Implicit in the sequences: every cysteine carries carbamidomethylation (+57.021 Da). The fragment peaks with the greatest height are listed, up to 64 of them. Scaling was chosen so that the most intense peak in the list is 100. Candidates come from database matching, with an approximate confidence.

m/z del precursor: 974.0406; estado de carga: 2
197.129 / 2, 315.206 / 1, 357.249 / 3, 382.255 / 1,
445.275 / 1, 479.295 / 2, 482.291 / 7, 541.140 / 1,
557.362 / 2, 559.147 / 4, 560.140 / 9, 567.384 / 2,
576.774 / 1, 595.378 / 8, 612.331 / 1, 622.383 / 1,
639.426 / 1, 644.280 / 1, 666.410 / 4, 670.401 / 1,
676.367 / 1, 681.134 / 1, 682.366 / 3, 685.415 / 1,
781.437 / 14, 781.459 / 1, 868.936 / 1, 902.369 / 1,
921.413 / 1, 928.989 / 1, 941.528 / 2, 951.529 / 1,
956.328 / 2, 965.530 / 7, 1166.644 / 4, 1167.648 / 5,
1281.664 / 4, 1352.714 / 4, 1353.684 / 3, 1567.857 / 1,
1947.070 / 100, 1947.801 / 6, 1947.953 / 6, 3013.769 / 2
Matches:
1. VPLATIADPQQQQLSPLK (almost certain)
Modifications: none
Theoretical neutral mass: 1946.0837 Da
Mass error: -8.7 ppm
Backbone bonds with an ion: 9 of 17
Source protein: Ribonucleoside-diphosphate reductase subunit M2 (RRM2, A0AAA9TZT4)
Protein positions: 46-63
Taxon: Bos taurus
Observed mass: 1946.067 Da
Order taken from the database: V1-P2, L3-T5, P9-Q10, L14-S15, P16-K18
Ions assigned: 357.249 y3 | 557.362 y5 | 685.415 y6 | 941.528 y8 | 1166.644 y10 | 1281.664 y11 | 1352.714 y12 | 197.129 b2 | 482.291 b5 | 595.378 b6 | 666.410 b7 | 781.437 b8 | 567.384 a6 | 965.530 precursor-NH3 2+ | 1947.070 precursor | 1167.648 y10 M+1

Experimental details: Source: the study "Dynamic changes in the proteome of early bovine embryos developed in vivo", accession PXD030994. The sample was prepared from Bos taurus. Digestion protease: trypsin. Spectra were acquired on timsTOF Pro.